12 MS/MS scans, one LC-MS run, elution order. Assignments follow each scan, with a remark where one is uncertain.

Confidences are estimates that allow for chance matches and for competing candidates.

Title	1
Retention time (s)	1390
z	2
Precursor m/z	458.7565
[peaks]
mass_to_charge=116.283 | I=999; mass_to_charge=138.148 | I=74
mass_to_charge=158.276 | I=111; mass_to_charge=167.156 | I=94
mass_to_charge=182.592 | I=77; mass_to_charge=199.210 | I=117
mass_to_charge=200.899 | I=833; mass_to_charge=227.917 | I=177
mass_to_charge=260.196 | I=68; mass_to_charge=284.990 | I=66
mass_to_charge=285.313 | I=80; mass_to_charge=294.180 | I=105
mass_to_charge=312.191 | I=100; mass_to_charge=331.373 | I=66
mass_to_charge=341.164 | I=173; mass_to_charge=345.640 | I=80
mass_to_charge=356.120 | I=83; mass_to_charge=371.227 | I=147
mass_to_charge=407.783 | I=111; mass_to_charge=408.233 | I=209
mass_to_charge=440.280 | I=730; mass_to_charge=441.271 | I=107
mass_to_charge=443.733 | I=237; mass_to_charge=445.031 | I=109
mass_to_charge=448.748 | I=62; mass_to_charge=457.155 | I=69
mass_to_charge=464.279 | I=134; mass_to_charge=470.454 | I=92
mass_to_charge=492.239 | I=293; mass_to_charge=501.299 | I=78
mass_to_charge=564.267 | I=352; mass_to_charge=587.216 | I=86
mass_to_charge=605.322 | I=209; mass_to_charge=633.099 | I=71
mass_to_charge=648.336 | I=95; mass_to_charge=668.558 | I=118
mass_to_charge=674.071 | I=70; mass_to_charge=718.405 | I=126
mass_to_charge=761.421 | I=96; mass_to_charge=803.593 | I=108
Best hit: TPLIESTR, 85%
Chemical formula: C39H69N11O14
Bonds covered: 4 of 7
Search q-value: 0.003
Ion assignments: 294.180 -> b3-18, 312.191 -> b3, 408.233 -> y7^2+, 492.239 -> y4, 605.322 -> y5, 718.405 -> y6

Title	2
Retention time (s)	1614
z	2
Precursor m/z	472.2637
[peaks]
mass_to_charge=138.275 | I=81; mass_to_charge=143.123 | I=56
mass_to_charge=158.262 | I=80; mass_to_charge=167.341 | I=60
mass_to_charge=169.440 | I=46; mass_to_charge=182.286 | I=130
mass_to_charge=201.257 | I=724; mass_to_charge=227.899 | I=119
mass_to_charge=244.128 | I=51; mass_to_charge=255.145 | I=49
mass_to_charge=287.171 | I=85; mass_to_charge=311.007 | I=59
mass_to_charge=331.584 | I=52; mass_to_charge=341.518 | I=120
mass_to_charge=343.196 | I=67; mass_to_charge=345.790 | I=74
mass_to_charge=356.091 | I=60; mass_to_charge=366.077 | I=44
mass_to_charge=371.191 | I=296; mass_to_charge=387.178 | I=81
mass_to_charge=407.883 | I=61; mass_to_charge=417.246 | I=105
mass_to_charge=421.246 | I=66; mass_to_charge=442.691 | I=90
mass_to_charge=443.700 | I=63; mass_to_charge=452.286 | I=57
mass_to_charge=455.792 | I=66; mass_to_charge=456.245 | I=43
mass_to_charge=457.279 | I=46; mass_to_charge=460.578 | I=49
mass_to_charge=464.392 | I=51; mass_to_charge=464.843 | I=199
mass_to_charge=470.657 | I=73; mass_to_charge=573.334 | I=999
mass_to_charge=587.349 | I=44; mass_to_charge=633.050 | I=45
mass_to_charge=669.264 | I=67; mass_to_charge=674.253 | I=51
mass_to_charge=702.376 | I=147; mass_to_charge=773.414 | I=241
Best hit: GLAEPSITR, 65%
Ion assignments: 287.171 -> y5^2+, 343.196 -> a4, 371.191 -> b4, 573.334 -> y5, 702.376 -> y6, 773.414 -> y7

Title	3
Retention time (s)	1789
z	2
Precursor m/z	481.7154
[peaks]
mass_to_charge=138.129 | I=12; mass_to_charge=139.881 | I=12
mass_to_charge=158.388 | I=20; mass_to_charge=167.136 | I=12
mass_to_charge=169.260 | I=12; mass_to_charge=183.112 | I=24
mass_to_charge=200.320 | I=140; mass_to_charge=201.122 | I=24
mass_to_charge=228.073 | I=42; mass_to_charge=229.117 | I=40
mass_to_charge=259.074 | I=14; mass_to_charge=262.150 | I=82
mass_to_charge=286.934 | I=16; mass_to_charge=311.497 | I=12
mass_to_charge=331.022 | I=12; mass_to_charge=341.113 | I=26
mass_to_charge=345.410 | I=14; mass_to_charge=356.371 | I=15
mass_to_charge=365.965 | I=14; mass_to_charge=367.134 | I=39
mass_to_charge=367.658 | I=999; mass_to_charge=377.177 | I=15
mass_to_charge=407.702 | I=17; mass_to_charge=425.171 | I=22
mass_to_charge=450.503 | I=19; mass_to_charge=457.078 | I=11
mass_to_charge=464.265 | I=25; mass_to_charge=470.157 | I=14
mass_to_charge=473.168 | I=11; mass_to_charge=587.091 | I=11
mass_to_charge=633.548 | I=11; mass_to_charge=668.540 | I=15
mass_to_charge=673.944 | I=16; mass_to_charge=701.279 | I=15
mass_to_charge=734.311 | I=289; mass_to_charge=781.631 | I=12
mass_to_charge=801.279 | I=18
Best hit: IDPC[+58.0055]VN[+0.9840]SR, 65%
Ion assignments: 201.122 -> a2, 229.117 -> b2, 259.074 -> int PC[+58.0055], 262.150 -> y2, 367.658 -> y6^2+, 377.177 -> y3, 425.171 -> y7^2+, 473.168 -> int DPC[+58.0055]V, 701.279 -> b6, 734.311 -> y6

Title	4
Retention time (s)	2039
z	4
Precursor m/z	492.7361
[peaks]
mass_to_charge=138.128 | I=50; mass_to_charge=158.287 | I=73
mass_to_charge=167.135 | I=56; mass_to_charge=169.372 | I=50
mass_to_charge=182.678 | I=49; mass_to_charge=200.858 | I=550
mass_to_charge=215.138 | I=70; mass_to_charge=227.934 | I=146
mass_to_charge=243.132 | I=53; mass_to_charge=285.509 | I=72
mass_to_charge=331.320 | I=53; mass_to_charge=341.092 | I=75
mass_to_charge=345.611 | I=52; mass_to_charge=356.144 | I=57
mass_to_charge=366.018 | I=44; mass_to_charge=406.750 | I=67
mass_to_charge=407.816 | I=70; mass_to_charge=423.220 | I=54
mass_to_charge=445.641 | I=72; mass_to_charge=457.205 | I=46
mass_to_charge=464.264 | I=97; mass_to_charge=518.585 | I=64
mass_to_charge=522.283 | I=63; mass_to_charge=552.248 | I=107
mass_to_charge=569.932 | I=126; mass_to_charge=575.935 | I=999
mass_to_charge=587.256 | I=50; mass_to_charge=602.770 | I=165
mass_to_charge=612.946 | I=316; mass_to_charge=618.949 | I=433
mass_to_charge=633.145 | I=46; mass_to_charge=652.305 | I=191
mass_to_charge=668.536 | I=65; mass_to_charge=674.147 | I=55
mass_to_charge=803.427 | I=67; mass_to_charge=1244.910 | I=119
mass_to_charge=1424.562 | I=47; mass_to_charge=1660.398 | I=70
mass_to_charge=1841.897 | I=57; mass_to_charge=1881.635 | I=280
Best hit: IEGDHIVC[+58.0055]AAYSHELPR, 45%
Ion assignments: 215.138 -> a2, 243.132 -> b2, 518.585 -> y13^3+, 575.935 -> y15^3+, 602.770 -> y10^2+, 618.949 -> y16^3+, 652.305 -> y11^2+

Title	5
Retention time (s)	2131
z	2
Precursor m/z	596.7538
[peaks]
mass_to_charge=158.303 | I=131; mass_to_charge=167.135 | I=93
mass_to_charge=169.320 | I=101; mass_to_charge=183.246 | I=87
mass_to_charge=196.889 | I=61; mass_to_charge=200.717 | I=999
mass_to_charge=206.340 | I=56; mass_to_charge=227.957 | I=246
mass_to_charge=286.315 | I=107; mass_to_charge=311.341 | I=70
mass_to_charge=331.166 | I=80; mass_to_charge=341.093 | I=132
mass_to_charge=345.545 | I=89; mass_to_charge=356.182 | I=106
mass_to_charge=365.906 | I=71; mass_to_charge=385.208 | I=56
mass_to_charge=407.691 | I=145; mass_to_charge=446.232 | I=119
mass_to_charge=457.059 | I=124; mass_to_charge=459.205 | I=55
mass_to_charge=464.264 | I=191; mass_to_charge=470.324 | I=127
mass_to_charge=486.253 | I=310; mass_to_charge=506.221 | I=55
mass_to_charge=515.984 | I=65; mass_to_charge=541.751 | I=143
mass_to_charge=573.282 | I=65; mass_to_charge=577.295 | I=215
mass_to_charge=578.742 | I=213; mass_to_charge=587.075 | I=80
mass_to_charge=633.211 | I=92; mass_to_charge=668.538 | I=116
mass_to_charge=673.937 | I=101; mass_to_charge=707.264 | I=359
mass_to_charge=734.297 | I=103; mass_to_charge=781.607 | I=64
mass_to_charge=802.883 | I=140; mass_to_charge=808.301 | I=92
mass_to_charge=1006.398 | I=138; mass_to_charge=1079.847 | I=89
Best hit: SLEEC[+58.0055]STPTPA, 80%
Ion assignments: 385.208 -> y4, 459.205 -> b4, 486.253 -> y5, 573.282 -> y6, 734.297 -> y7, 808.301 -> b7, 1006.398 -> b9

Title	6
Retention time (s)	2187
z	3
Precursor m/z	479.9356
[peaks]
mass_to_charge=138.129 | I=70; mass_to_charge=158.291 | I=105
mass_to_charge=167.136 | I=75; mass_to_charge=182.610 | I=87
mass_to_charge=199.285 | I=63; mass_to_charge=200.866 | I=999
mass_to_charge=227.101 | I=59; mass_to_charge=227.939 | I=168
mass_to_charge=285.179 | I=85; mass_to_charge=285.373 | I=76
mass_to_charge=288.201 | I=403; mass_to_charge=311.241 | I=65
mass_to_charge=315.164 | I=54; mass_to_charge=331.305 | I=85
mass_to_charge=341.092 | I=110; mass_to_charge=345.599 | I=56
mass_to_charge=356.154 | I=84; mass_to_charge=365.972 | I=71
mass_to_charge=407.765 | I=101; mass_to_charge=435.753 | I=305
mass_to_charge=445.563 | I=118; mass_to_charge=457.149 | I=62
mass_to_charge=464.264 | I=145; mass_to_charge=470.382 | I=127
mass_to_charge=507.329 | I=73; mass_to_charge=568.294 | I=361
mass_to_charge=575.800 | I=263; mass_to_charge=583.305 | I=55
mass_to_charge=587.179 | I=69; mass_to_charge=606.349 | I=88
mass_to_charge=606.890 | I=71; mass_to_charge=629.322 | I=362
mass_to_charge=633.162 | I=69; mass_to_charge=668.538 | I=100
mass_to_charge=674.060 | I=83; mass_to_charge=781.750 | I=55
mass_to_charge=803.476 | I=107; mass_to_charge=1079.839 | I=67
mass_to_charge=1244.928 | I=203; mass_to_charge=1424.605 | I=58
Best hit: PEILDIKPEDLR, 70%
Ion assignments: 227.101 -> b2, 288.201 -> y2, 315.164 -> y5^2+, 435.753 -> y7^2+, 568.294 -> b5, 575.800 -> b10^2+, 606.349 -> y10^2+, 629.322 -> y5

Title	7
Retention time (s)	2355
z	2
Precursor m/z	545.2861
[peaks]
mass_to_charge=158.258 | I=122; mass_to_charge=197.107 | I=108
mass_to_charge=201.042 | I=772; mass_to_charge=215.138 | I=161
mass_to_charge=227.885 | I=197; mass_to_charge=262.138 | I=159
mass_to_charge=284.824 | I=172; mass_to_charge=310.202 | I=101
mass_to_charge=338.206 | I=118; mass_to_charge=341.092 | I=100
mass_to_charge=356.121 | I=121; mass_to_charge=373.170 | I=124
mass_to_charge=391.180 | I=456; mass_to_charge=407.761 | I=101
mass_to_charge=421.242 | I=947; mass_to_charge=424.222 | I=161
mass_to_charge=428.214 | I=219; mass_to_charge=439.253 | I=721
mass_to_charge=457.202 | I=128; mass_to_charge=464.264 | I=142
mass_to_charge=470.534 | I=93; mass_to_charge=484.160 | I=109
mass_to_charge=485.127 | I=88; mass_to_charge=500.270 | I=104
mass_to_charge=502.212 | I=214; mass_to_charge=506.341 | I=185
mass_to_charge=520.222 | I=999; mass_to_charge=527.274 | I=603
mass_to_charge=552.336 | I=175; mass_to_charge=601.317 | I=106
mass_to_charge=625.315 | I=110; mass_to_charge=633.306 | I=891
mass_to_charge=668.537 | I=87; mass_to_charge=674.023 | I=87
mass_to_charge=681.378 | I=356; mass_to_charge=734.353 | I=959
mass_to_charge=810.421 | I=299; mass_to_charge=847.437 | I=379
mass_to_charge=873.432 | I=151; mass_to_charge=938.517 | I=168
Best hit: ELLTLEEKD, 99%
Chemical formula: C47H80N10O19
Bonds covered: 6 of 8
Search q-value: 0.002
Protein match: Small ribosomal subunit protein uS4 (RpS9, Q5UAN5)
Location: 60-68
Ion assignments: 215.138 -> a2, 262.138 -> y2, 338.206 -> b3-18, 373.170 -> y3-18, 391.180 -> y3, 424.222 -> y7^2+, 439.253 -> b4-18, 500.270 -> int LEEK, 502.212 -> y4-18, 520.222 -> y4, 552.336 -> b5-18, 633.306 -> y5, 681.378 -> b6-18, 734.353 -> y6, 810.421 -> b7-18, 847.437 -> y7, 938.517 -> b8-18

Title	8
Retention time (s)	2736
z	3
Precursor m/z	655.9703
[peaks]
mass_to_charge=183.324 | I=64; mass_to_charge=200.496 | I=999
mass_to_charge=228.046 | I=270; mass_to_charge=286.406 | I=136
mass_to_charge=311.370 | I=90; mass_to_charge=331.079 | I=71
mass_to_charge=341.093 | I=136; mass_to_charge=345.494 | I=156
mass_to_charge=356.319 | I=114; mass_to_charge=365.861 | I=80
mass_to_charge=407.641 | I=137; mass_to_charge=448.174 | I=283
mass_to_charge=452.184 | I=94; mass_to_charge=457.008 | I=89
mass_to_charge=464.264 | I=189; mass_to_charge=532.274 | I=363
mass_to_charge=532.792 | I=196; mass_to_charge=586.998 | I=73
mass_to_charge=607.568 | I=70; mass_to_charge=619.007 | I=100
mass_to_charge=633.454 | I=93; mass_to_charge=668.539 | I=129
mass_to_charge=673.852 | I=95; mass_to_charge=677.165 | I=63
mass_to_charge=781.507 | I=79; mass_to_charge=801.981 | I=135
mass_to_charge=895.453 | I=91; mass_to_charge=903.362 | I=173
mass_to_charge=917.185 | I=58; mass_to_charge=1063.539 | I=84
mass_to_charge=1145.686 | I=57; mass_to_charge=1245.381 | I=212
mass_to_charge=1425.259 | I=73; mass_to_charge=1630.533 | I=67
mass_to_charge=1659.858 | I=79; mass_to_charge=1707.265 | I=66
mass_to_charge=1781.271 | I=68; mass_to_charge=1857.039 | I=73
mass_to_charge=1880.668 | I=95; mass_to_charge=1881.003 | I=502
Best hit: SDC[+58.0055]HGFVVPAPYEVYPK, 25%
Ion assignments: 452.184 -> b8^2+, 532.274 -> y9^2+, 895.453 -> y7, 903.362 -> b8, 1063.539 -> y9

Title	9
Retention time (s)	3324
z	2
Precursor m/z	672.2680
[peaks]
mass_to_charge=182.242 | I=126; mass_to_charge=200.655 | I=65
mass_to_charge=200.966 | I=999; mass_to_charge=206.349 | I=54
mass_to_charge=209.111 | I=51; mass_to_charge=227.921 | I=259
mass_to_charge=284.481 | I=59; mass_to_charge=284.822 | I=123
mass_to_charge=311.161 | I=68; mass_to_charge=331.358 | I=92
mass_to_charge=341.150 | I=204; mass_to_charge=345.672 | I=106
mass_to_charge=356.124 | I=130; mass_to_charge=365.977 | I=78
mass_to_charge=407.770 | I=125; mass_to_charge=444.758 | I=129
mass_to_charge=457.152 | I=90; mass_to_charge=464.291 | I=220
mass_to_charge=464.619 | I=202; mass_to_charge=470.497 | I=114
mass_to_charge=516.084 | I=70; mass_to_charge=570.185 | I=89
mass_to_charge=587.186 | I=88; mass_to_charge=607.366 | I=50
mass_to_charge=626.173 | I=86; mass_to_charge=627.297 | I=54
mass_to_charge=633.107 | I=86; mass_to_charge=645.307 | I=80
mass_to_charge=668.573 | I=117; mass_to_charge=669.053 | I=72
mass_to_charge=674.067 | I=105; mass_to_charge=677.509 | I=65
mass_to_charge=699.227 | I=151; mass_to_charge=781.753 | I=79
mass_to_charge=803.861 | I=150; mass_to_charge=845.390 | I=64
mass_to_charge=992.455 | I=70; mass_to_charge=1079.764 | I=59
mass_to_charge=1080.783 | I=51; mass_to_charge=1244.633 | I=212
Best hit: DLESTVEAFC[+58.0055]GD, 90%
Ion assignments: 570.185 -> y5, 627.297 -> b6-18, 645.307 -> b6, 699.227 -> y6, 845.390 -> b8, 992.455 -> b9

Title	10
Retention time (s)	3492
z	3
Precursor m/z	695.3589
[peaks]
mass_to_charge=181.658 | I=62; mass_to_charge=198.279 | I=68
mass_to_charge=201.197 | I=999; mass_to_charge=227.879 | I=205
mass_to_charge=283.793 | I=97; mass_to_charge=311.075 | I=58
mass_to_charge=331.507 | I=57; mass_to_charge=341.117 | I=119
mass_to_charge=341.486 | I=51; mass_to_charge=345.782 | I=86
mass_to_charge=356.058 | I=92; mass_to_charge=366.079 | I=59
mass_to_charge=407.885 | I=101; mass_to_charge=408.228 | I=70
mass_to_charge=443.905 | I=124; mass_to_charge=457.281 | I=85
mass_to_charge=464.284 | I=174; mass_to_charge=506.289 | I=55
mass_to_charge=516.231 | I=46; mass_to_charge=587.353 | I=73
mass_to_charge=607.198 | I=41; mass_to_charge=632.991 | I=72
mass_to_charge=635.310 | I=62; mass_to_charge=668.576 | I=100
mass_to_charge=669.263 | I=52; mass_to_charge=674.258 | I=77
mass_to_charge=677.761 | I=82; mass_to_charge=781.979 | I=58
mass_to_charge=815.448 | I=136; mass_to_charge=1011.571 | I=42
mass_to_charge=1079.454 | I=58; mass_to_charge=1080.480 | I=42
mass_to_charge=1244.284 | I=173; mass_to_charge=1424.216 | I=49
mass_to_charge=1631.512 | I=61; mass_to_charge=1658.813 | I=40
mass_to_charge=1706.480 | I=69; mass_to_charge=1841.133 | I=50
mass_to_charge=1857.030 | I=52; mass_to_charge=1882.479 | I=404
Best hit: AFVYSYGQ(+0.98)VGPVPELTDIK, 25%; or AFVYSYGQVGPVPELTDIK at M+1, 20%
The 1 Da shift has two readings: isotope or deamidation.
Ion assignments under the best match: 408.228 -> y7^2+, 506.289 -> y9^2+, 815.448 -> y7, 1011.571 -> y9

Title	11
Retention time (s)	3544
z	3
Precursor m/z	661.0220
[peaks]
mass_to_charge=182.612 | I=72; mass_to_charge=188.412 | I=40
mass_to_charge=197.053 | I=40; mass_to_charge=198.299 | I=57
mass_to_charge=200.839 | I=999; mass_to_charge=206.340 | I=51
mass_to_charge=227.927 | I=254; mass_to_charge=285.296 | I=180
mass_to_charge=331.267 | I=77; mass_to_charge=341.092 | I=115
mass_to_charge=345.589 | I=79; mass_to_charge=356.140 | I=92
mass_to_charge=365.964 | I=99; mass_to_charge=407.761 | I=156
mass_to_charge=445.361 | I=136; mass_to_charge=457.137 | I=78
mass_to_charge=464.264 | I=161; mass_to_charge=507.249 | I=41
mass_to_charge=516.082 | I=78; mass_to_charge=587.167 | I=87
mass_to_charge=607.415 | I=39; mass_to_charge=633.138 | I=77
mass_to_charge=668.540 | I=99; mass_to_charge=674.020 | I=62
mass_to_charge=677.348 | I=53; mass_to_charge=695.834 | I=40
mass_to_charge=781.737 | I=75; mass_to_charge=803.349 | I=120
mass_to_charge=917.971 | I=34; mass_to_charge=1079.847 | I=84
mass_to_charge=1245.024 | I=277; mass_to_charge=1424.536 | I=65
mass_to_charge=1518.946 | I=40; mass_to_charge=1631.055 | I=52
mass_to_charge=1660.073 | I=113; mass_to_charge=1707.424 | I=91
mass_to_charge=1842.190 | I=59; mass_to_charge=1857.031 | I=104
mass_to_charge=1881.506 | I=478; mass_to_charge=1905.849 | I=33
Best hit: none found

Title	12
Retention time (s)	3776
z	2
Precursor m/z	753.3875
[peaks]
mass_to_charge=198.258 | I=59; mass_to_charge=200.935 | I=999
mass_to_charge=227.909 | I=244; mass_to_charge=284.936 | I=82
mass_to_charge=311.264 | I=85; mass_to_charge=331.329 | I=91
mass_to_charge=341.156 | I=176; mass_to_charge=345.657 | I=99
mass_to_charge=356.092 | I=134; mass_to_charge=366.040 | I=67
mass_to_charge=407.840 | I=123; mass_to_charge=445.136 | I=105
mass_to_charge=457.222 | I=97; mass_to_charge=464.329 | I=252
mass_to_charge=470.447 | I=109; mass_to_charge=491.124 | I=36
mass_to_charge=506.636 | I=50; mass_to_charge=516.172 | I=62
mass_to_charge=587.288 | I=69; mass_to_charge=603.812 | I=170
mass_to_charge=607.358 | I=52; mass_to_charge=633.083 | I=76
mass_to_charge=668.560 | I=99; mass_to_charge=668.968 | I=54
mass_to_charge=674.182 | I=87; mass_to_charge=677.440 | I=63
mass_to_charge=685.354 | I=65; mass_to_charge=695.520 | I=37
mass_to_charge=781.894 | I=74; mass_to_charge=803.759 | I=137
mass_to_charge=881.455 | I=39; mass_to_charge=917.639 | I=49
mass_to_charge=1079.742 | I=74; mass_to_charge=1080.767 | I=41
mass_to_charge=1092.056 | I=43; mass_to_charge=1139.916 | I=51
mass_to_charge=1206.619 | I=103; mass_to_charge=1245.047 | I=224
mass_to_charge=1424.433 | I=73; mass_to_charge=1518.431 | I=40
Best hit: EGLPDLTQ(+0.98)YLDKL, 25%
Ion assignments: 603.812 -> y10^2+, 881.455 -> y7, 1206.619 -> y10

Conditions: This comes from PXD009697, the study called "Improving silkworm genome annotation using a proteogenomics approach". Source species: Bombyx mori. Digestion enzyme: trypsin. Mass spectrometer used: LTQ Orbitrap.